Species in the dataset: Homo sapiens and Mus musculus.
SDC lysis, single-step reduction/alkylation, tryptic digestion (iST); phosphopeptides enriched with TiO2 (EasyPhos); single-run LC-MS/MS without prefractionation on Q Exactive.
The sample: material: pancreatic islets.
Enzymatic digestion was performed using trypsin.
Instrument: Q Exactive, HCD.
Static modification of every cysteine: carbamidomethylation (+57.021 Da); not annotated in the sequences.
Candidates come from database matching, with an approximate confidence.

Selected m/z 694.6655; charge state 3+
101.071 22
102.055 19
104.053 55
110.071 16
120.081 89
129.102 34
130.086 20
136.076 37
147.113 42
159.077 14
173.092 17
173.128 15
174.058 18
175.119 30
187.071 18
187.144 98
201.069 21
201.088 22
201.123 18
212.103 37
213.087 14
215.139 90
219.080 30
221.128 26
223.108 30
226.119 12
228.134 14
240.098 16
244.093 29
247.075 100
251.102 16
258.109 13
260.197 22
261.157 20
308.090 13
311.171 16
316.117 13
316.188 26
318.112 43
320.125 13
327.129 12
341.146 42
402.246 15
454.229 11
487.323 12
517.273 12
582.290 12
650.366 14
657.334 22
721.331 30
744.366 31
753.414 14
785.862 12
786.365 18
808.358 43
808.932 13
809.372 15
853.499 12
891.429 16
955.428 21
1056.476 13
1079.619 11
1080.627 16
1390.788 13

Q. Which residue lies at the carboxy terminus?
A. Arginine [R].

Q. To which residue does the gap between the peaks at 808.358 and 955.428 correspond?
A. The interval measures 147.070 and matches phenylalanine (F), residue mass 147.068.

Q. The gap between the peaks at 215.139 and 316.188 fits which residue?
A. The separation is 101.049, consistent with threonine (T) at residue mass 101.048.

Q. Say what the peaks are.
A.
175.119: y1+ +R
402.246: y3+ +QV
517.273: y4+ +D
721.331: y6+ +GM(+15.99)
808.358: y7+ +S
955.428: y8+ +F
1056.476: y9+ +T
215.139: b2+ +TL
316.188: b3+ +T
657.334: y6-CH4SO+
744.366: y7-CH4SO+
891.429: y8-CH4SO+
187.144: a2+
226.119: int PAG
244.093: int AGD
341.146: int PAGD
454.229: int PAGDL
582.290: int PAGDLQ
101.071: immonium Q
102.055: immonium E
104.053: immonium M
120.081: immonium F

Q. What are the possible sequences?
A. TLTPAGDLQETFSGM(+15.99)DQVR
P(correct): 0.99